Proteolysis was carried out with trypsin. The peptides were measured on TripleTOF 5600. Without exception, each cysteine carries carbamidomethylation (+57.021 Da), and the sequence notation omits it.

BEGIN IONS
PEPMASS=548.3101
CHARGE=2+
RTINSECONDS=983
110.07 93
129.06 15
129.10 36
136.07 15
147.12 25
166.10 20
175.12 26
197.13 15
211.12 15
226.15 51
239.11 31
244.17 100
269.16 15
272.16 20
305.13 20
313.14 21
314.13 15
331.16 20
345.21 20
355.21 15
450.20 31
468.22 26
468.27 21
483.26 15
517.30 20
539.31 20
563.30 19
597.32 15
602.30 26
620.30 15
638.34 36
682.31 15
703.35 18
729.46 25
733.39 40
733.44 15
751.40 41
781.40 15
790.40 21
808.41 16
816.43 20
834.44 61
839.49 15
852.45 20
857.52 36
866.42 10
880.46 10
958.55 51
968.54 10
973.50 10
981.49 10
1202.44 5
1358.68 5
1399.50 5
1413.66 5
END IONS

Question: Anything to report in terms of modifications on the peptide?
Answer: No, there is none to report.

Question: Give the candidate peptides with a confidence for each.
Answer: HTQTLGLTPK (99%)

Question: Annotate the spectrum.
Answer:
imm. H: 110.07
y2-H2O: 226.15
b2: 239.11
y2: 244.17
int. TQT: 331.16
y3: 345.21
b4: 468.22
p-H2O(2+): 539.31
b5-H2O: 563.30
y7: 729.46
b7-H2O: 733.39
b7: 751.40
b8-H2O: 834.44
y8-H2O: 839.49
b8: 852.45
y8: 857.52
y9: 958.55